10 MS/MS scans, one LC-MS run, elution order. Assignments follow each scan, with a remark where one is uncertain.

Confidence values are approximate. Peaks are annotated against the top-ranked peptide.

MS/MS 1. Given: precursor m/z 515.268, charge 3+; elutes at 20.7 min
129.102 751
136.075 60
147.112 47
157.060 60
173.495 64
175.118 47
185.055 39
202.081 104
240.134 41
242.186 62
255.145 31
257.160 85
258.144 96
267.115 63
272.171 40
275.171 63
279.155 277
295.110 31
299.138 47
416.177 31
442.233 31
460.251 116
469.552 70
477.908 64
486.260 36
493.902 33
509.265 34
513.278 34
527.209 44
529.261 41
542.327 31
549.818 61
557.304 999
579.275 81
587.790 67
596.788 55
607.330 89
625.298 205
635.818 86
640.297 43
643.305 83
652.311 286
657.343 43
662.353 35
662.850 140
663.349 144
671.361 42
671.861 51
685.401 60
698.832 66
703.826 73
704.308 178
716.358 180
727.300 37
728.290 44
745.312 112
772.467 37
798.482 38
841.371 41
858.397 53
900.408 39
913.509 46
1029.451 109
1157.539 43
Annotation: no ion series assigned
First choice: not identified

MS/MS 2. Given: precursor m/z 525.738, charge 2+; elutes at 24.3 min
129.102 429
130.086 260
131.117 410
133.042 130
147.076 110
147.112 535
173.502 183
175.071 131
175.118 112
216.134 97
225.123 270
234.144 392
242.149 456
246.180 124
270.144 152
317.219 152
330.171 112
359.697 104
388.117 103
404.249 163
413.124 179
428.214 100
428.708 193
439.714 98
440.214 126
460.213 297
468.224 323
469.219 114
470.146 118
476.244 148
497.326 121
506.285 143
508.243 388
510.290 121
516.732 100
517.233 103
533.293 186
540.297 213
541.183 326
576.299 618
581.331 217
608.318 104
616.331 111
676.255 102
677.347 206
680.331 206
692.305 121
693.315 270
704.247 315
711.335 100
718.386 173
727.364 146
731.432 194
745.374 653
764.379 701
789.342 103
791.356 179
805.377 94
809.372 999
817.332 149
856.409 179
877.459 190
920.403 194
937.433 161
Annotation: no ion series assigned
First choice: not identified
Part of the spectrum fits: LQEM[+15.9949]ESAVK, 2+, precursor 525.76. Ions: 147.11 y_1 | 242.15 b_2 | 246.18 y_2 | 317.22 y_3 | 404.25 y_4 | 533.29 y_5 | 680.33 y_6 | 809.37 y_7 | 937.43 y_8

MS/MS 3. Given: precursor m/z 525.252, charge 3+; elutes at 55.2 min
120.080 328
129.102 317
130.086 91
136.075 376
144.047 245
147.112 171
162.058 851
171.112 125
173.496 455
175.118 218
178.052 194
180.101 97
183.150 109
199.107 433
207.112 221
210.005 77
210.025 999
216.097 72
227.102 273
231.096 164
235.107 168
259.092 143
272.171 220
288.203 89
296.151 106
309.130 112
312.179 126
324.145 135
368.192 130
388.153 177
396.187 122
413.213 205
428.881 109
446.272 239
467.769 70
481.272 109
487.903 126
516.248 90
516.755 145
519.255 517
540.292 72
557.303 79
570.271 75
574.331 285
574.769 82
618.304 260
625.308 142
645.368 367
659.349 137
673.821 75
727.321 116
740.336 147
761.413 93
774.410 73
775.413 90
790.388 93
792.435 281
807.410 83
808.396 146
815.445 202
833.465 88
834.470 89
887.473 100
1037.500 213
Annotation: no ion series assigned
First choice: not identified

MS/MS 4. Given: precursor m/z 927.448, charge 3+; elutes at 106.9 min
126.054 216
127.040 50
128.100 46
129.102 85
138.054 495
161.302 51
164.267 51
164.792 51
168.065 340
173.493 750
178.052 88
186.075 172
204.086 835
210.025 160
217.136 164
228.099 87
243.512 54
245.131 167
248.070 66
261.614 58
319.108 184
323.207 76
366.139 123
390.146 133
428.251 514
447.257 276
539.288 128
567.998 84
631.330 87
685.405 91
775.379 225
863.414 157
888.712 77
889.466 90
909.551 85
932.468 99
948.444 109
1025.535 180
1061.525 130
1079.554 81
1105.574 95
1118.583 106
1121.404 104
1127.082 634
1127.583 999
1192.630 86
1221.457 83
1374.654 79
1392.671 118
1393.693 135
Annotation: no ion series assigned
First choice: no confident match

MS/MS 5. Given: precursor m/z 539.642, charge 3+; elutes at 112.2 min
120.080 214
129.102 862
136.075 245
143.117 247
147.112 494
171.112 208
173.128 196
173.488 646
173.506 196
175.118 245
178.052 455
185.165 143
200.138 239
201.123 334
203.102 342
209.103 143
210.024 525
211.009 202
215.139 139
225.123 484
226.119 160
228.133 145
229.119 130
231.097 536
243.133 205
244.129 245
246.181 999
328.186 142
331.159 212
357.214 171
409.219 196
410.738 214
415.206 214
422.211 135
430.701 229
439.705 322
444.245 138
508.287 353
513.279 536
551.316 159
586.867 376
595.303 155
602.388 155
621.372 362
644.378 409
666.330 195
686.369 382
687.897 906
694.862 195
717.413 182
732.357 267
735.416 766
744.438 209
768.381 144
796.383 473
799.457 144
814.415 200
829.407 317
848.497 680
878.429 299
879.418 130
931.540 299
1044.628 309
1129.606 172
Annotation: no ion series assigned
First choice: unknown

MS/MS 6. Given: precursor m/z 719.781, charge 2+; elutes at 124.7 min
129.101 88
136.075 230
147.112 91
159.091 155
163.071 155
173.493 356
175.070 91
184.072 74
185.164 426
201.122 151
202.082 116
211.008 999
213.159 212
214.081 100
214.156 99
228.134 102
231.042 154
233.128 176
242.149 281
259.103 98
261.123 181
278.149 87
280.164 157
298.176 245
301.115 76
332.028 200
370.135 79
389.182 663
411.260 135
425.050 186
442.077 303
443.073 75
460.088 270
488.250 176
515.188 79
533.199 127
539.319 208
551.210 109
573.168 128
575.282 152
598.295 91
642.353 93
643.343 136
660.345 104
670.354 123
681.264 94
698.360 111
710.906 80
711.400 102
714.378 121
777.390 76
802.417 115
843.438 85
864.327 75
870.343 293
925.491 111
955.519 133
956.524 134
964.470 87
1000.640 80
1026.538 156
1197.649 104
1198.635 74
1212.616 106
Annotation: no ion series assigned
First choice: no reliable match

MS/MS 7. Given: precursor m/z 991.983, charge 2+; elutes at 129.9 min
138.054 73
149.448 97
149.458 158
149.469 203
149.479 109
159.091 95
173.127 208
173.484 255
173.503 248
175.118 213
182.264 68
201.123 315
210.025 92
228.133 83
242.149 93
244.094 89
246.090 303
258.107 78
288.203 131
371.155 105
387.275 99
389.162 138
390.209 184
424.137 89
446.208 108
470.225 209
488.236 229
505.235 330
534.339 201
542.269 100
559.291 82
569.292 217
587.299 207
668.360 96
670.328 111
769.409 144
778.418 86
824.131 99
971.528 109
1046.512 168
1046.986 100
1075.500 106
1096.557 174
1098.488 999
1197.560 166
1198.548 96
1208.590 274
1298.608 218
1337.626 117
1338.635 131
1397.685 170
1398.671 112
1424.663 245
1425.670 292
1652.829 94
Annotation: 175.12 y_1 | 288.20 y_2 | 387.28 y_3 | 534.34 y_4 | 1208.59 y_10 | 1337.63 y_11 | 1424.66 y_12 | 201.12 b_2 | 446.21 b_4 | 559.29 b_5 | 542.27 b_5-NH3 | 173.13 a_2 | 1338.64 y_11 13C | 1425.67 y_12 13C
First choice: SLMNISESQSEQDFVLR
Certainty: 98%
Other possibilities: none
Molecular formula: C83H135N23O31S
Explained intensity: 27%

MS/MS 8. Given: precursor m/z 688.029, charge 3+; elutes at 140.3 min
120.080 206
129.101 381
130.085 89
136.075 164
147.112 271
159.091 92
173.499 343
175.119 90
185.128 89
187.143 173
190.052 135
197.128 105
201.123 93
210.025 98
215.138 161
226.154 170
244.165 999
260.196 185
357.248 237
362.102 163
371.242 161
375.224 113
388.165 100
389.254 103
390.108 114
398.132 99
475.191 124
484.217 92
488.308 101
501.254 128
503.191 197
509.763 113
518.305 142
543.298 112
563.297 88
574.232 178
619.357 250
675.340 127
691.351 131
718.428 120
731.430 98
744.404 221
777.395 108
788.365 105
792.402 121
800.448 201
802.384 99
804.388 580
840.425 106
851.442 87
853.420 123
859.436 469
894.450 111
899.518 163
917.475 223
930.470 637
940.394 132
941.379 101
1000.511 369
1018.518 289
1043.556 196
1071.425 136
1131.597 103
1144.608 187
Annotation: no ion series assigned
First choice: unidentified
Part of the spectrum fits: KFLDGNELTLADC[+57.0215]NLLPK, 3+, precursor 687.70. Ions: 147.11 y_1 | 244.17 y_2 | 357.25 y_3 | 389.25 b_3 | 744.40 y_6 | 804.39 b_7 | 859.44 y_7 | 917.48 b_8 | 930.47 y_8 | 1018.52 b_9 | 1043.56 y_9 | 1131.60 b_10 | 1144.61 y_10

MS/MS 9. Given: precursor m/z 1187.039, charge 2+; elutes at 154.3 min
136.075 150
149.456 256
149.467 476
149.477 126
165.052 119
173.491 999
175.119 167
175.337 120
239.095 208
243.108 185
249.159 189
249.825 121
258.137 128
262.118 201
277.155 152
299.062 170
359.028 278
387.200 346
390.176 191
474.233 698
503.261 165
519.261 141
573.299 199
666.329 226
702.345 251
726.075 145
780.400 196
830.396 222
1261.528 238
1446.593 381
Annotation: no ion series assigned
First choice: no confident match

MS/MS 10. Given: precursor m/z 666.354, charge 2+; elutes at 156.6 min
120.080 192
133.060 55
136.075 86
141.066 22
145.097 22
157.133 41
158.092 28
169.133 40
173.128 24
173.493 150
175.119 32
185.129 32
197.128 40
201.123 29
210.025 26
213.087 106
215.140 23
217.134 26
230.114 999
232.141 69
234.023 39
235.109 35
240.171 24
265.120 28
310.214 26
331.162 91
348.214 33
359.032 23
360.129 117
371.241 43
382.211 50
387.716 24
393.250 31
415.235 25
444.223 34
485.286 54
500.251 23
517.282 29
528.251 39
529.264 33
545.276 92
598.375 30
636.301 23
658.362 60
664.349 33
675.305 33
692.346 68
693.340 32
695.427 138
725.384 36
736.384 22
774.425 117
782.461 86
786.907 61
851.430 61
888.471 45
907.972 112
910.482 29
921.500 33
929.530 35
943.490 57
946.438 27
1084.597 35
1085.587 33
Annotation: no ion series assigned
First choice: no peptide assigned

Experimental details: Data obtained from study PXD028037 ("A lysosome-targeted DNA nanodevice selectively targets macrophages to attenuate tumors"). The sample material stems from Mus musculus. The protease here was trypsin. Precursors were fragmented using HCD; instrument: Orbitrap Fusion Lumos.